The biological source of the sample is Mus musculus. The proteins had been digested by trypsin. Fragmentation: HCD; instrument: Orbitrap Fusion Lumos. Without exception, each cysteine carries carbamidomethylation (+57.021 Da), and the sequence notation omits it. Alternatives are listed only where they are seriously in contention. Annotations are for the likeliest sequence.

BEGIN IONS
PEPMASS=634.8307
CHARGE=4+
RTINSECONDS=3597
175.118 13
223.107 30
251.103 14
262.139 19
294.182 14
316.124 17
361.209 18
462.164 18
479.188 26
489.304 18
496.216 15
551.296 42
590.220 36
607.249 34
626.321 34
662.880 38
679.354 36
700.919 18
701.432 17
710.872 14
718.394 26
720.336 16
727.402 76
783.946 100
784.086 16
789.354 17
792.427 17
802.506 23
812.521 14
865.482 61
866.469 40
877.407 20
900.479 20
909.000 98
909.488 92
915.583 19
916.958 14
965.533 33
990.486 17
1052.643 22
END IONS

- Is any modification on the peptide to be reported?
  No reportable modification.

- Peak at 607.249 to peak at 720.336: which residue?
  For a gap of 113.087, the match is leucine or isoleucine (L/I), with residue mass 113.084.

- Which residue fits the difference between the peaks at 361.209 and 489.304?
  For a gap of 128.095, the match is lysine (K), with residue mass 128.095.

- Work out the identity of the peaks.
  y2+ +DK 262.14; y3+ +V 361.21; y4+ +K 489.30; y7+ +TIV 802.51; y8+ +L 915.58; y9+ +H 1052.64; y12++ +NSA 662.88; y13++ +E 727.40; y14++ +L 783.95; y15++ +Y 865.48; y16++ +S 909.00; y17++ +I 965.53; b4+ 316.12; b5+ +Y 479.19; b6+ +Q 607.25; b7+ +I 720.34; y13-H2O++ 718.39; y16-NH3++ 900.48; b5-NH3+ 462.16; b6-NH3+ 590.22; b8-H2O+ 789.35; int. SY-CO 223.11; int. SY 251.10

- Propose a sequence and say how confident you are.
  #1 SGGNYQISYLENSAHLTIVKVDK (0.99)

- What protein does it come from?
  Titin (Ttn, A2ASS6), residues 9083 to 9105.

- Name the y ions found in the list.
  y2, y3, y4, y7, y8, y9, y12, y13, y14, y15, y16 and y17.

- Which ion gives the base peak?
  The peak at m/z 783.946 comes from y14++, that is, the last 14 residues (LENSAHLTIVKVDK), charge 2+.